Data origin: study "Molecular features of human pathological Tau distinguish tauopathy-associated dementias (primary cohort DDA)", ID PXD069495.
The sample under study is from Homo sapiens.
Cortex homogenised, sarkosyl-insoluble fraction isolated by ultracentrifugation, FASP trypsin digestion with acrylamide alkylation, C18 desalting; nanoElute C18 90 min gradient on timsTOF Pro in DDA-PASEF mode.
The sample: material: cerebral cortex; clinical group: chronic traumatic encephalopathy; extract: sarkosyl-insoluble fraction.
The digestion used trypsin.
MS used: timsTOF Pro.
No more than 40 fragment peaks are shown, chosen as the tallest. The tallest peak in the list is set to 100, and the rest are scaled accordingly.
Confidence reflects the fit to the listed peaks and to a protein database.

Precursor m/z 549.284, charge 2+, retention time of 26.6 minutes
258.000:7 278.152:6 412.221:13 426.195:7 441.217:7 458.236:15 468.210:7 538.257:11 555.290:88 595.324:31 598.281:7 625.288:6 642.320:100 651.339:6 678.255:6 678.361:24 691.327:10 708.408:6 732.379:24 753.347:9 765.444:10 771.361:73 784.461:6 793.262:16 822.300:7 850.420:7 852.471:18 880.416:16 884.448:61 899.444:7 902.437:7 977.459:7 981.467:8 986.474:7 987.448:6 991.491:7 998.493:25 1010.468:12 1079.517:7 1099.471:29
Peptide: VNLESPGPER 99%
PTMs: none
Formula: C46H76N14O17
Calculated mass: 1096.5513 Da
Intensity explained: 55%
Cleavages seen: 6 of 9
Protein match: Neurosecretory protein VGF (VGF, O15240)
Position in protein: 195-204
Protein's organism: Homo sapiens
Order not fixed by the main ion series: G7-R10
Fragment matches:
258.000 7 ?
278.152 6 y5^2
412.221 13 ?
426.195 7 ?
441.217 7 ?
458.236 15 y4
468.210 7 ?
538.257 11 y5-17
555.290 88 y5
595.324 31 ?
598.281 7 ?
625.288 6 y6-17
642.320 100 y6
651.339 6 ?
678.255 6 ?
678.361 24 ?
691.327 10 ?
708.408 6 ?
732.379 24 ?
753.347 9 y7-18
765.444 10 ?
771.361 73 y7
784.461 6 ?
793.262 16 ?
822.300 7 ?
850.420 7 ?
852.471 18 ?
880.416 16 ?
884.448 61 y8
899.444 7 ?
902.437 7 ?
977.459 7 ?
981.467 8 y9-17
986.474 7 ?
987.448 6 ?
991.491 7 ?
998.493 25 y9
1010.468 12 ?
1079.517 7 ?
1099.471 29 ?